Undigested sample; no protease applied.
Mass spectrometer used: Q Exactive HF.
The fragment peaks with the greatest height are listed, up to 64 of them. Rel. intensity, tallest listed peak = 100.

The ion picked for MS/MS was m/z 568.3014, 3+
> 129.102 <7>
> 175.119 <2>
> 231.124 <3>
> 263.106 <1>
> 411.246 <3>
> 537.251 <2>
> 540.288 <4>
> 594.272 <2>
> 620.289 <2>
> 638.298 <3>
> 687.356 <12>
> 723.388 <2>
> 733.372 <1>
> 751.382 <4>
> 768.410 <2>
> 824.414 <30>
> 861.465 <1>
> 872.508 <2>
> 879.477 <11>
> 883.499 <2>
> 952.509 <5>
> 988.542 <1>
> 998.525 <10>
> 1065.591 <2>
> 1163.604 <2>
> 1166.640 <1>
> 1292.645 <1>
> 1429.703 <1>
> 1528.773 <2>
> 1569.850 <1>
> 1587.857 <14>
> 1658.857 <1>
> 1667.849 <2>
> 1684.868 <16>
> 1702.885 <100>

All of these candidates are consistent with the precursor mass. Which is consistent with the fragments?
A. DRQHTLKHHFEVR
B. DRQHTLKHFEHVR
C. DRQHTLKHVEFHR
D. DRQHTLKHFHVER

B - DRQHTLKHFEHVR.

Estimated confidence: firm, 99%
Assigned peaks:
175.119 → y1
411.246 → y3
540.288 → y4
687.356 → y5
824.414 → y6
952.509 → y7
1065.591 → y8
1166.640 → y9
1587.857 → y12
537.251 → b4
638.298 → b5
751.382 → b6
879.477 → b7
1163.604 → b9
1292.645 → b10
1429.703 → b11
1528.773 → b12
1569.850 → y12-H2O
620.289 → b5-H2O
733.372 → b6-H2O
861.465 → b7-H2O
998.525 → b8-H2O
723.388 → a6
1702.885 → parent